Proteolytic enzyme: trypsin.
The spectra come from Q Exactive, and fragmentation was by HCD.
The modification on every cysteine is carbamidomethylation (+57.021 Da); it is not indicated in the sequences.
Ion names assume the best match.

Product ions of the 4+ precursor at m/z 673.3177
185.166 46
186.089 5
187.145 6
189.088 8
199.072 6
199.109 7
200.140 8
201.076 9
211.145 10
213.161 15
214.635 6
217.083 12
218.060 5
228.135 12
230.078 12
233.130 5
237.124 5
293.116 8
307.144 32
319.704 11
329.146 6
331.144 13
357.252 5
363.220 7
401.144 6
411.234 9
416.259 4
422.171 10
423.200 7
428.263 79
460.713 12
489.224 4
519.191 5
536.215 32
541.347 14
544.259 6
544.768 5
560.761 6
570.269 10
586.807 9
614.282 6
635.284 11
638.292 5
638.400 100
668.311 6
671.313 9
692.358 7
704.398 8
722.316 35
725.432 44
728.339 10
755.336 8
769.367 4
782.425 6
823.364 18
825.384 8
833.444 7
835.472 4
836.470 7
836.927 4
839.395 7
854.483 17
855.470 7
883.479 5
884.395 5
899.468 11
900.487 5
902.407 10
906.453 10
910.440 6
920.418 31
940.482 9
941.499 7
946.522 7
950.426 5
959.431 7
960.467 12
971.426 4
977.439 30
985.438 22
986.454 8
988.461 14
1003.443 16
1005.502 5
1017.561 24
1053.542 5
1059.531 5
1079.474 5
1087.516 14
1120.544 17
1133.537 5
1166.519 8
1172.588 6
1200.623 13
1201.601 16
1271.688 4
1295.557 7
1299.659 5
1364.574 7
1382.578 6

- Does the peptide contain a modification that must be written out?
  Negative.

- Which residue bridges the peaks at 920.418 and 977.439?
  That is a gap of 57.021, so it matches glycine (G) (residue mass 57.021).

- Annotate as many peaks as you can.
  - a2+, 185.166
- y6+, 722.316
- y2+, 307.144
- y4+, 536.215
- y8+, 920.418
- y9+, 977.439
- y7+, 823.364
- b2+, 213.161
- y8++, 460.713
- y5+, 635.284
- y8-H2O+, 902.407
- y3+, 422.171
- internal-GVEH, 423.200
- y9-H2O+, 959.431
- internal-PTSVND, 614.282
- internal-VND, 329.146
- b7+, 782.425
- y4-NH3+, 519.191
- y9++, 489.224

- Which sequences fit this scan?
  1. IVGVEHFTGPYVNDGQGPTSVNDCK (high, 99%)
Likely co-fragmented peptide: SESINHSFTYESPLPVGR/3 at m/z 674.00, with b2+ 217.083, y4+ 428.263, y5+ 541.347, y6+ 638.400, y7+ 725.432, b7+ 755.336, b10+ 1166.519, b11+ 1295.557